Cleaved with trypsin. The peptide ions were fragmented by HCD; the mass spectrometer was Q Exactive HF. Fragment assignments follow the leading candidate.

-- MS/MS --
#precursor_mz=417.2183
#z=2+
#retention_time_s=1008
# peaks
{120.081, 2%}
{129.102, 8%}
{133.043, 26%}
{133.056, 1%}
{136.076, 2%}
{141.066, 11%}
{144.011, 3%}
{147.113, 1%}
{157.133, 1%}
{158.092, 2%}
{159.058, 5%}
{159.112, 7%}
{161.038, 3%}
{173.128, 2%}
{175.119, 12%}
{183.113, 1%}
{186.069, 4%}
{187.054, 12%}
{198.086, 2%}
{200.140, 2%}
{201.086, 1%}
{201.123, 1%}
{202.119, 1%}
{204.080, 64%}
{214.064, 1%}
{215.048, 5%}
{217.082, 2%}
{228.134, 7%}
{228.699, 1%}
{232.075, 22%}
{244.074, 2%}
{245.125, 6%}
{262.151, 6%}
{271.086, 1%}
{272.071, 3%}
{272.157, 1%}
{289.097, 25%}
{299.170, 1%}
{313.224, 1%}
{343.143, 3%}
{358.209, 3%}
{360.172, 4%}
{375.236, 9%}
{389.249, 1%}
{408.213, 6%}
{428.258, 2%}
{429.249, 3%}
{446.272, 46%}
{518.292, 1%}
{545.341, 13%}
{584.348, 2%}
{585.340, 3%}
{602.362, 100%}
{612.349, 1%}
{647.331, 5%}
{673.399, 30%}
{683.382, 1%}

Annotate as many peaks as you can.
175.119 = y1 | 262.151 = y2 | 375.236 = y3 | 446.272 = y4 | 545.341 = y5 | 602.362 = y6 | 673.399 = y7 | 232.075 = b2 | 289.097 = b3 | 158.092 = y1-17 | 245.125 = y2-17 | 358.209 = y3-17 | 428.258 = y4-18 | 429.249 = y4-17 | 584.348 = y6-18 | 585.340 = y6-17 | 214.064 = b2-18 | 271.086 = b3-18 | 133.043 = a1 | 204.080 = a2 | 408.213 = precursor-18^2 | 173.128 = internal LS-28 | 183.113 = internal LS-18 | 201.123 = internal LS | 228.134 = internal AGV | 299.170 = internal AGVA

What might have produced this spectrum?
C[+57.0215]AGVALSR
Estimated probability: 99%

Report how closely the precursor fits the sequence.
Against the calculated m/z of 417.2185, the error is -0.6 ppm.

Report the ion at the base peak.
The peak at m/z 602.362 is assigned to y6, which represents the last 6 residues (GVALSR), charge 1+.

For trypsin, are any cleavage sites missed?
Count: 0.

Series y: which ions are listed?
y1, y2, y3, y4, y5, y6 and y7.